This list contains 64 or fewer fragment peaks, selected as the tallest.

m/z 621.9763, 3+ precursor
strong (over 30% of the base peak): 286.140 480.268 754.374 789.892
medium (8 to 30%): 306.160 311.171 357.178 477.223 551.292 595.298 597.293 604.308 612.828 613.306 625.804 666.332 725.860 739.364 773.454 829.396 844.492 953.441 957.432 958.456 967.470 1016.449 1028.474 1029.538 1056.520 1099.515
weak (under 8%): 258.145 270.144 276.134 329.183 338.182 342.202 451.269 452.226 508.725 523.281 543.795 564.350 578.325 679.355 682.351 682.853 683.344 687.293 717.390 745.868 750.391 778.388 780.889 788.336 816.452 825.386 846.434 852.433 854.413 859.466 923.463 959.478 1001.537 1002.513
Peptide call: GDLAGSLGHVQYADPAHR (confidence 0.99)
Formula: C80H122N26O26; Theoretical neutral mass: 1862.9024 Da; Error: +2.5 ppm; Bond coverage: 12 of 17; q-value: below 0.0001
Fragment ions: 258.15 [a3], 286.14 [b3], 329.18 [a4], 357.18 [b4], 480.27 [y4], 595.30 [y5], 597.29 [y10^2], 625.80 [y11^2], 666.33 [y6], 682.35 [y12^2], 682.85 [y12^2 M+1], 725.86 [y13^2], 745.87 [y14-NH3^2], 754.37 [y14^2], 780.89 [y15-H2O^2], 789.89 [y15^2], 829.40 [y7], 846.43 [y16^2], 1056.52 [y9]

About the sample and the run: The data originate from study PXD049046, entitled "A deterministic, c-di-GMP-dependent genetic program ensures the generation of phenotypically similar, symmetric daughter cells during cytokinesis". Sampled organism(s): Myxococcus xanthus. Cells with biotin 100 µM and cephalexin 35 µg/ml for 4 h; RIPA lysis, streptavidin bead enrichment, on-bead trypsin digest, C18 desalting; nanoLC C18 40 min gradient, Orbitrap Exploris 480, data-dependent acquisition. Experimental condition: material: cells; treatment: biotin 100 µM and cephalexin 35 µg/ml; time: 4 h; medium: 1% CTT liquid medium; extract: streptavidin enrichment of biotinylated proteins, on-bead tryptic digest. The peptides come from proteins digested with trypsin. Measured on Orbitrap Exploris 480 (HCD).